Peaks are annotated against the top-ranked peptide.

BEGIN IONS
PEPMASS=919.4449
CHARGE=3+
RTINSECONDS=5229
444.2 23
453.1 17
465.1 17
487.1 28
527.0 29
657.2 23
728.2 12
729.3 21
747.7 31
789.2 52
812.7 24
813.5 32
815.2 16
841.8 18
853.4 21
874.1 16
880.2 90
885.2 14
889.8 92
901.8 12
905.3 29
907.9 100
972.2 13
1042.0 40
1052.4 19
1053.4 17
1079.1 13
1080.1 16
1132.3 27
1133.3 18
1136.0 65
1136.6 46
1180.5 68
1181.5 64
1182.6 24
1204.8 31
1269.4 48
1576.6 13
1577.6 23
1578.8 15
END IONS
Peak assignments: b5^2+ (453.1); b1 (465.1); y4 (487.1); y6 (657.2); y7 (728.2); y15^2+ (789.2); b11^2+ (812.7); y8 (815.2); b12^2+ (841.8); b5 (905.3); b6 (1052.4); b17^2+ (1079.1); y11 (1132.3); y11 isotope (1133.3); b18^2+ (1136.0); b7 (1180.5); b7 isotope (1181.5); y15 (1576.6)
Top candidate: (+304.21)-C(+57.02)PETLFQPSFIGMESAGIHETT [0.90]
Modified residues: a TMTpro tag on the N-terminus and carbamidomethylation on C1
Theoretical neutral mass: 2755.3158 Da
Share of listed intensity explained: 41%
Cleavages seen: 11 of 21
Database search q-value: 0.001
Order not shown by the fragments: P2-L5, P8-I11, M13-E14, H19-T22

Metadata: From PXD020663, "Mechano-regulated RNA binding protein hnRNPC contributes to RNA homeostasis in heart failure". The material is from Homo sapiens. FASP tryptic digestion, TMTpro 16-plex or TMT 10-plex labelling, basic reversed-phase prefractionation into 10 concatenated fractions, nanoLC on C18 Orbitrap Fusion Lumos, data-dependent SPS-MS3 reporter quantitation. Enzyme used for proteolysis: trypsin. Acquisition details: instrument Orbitrap Fusion Lumos, fragmentation CID. Expect fragment mass errors of up to 0.5 m/z.